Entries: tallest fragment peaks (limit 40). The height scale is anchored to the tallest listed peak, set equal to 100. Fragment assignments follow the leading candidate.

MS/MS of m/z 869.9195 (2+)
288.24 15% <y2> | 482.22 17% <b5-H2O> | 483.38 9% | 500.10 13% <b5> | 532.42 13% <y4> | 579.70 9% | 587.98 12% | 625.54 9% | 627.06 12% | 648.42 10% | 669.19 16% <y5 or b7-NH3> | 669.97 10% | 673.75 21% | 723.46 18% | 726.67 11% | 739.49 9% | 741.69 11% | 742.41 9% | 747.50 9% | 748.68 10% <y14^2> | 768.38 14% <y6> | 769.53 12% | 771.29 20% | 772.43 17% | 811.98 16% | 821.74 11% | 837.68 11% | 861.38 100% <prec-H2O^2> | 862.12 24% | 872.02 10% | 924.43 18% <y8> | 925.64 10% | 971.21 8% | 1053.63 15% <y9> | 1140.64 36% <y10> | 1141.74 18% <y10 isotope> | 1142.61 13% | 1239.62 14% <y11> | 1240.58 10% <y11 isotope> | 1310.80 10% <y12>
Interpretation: ENANAVSEGVVHEDLR [0.99]
Mods: none
Formula: C71H115N23O28
Monoisotopic mass: 1737.8282 Da
Backbone bonds with an ion: 9 of 15
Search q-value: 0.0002
Source protein: Nucleolar protein 56 (NOP56, O00567)

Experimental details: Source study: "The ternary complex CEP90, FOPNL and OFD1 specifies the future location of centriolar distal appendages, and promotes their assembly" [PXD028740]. Sample: Homo sapiens. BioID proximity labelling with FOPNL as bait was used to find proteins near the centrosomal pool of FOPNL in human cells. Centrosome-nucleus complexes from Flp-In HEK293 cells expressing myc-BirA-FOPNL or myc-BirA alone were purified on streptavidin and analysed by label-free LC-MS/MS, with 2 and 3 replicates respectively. The peptides come from proteins digested with trypsin. Spectra were acquired by CID fragmentation; the instrument was Orbitrap Fusion. MS2 resolution: low (0.5 m/z tolerance).